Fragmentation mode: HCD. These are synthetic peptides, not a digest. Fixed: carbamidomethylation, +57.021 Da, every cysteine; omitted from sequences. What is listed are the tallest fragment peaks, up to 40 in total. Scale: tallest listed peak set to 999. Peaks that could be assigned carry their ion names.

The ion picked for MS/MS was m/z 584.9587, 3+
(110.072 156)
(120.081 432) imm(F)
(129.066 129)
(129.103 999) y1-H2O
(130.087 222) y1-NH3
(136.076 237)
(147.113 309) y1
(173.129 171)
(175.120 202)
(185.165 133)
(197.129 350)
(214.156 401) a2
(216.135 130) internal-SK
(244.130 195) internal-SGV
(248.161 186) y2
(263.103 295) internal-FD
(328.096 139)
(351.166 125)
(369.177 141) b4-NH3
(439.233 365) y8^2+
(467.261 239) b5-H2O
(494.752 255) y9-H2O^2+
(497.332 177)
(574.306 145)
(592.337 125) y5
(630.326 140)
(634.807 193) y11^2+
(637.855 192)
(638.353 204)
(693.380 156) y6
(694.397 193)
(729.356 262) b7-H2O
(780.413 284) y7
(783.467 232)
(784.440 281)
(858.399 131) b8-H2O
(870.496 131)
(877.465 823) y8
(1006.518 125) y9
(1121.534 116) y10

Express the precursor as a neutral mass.
In daltons, 1751.854, from (m/z − 1.00728) × 3.

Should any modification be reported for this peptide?
No, none.

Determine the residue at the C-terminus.
Lysine [K].

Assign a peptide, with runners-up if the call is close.
QISGVFDEPSTSKETK
Confidence: confident, 99%

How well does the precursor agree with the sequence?
m/z (calc) = 584.9599; error = -2.0 ppm.

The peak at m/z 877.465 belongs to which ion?
For m/z 877.465, the assignment is y8: the last 8 residues (PSTSKETK), charge 1+.